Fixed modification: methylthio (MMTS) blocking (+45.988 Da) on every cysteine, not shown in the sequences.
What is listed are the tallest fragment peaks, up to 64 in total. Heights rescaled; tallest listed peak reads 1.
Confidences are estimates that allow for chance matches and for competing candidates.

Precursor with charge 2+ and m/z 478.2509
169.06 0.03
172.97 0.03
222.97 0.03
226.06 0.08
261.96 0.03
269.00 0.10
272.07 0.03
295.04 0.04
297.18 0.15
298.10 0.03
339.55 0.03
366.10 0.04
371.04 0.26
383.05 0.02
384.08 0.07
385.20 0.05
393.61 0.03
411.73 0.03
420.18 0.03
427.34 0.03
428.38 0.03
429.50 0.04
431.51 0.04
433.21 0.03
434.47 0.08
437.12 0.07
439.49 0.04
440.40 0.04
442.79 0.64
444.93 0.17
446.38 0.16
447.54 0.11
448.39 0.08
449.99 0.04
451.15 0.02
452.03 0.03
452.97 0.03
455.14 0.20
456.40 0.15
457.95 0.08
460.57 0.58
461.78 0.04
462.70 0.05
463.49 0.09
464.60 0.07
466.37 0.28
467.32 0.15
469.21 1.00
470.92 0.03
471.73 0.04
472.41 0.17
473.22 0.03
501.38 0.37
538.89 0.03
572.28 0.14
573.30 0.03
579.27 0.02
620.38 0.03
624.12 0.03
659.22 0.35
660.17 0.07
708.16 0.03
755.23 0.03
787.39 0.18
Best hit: APGASAPAASR
Confidence: firm
PTMs: none | Precursor mass error: -1.1 ppm | Backbone bonds with an ion: 6 of 10 | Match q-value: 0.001 | Precursor neutral mass: 954.487 Da | Stretches of unproven order: P7-R11
Fragment annotation: 169.06 b2, 226.06 b3, 269.00 a4, 297.18 b4, 366.10 b5-H2O, 384.08 b5, 437.12 b6-H2O, 442.79 y10++, 455.14 b6, 469.21 p-H2O++, 501.38 y5, 572.28 y6, 573.30 y6 iso1, 659.22 y7, 660.17 y7 iso1, 787.39 y9

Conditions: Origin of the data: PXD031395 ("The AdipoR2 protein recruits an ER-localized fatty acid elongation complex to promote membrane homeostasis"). The study's record names Caenorhabditis elegans and Homo sapiens. Experimental condition: material: whole worms; genotype: HA::PAQR-2 (endogenous tag); extract: anti-HA immunoprecipitate; method: Orbitrap Fusion, CID ion trap. Peptides were produced with trypsin as the protease. The fragmentation method was CID. Fragment masses are of low resolution, good to about 0.5 m/z.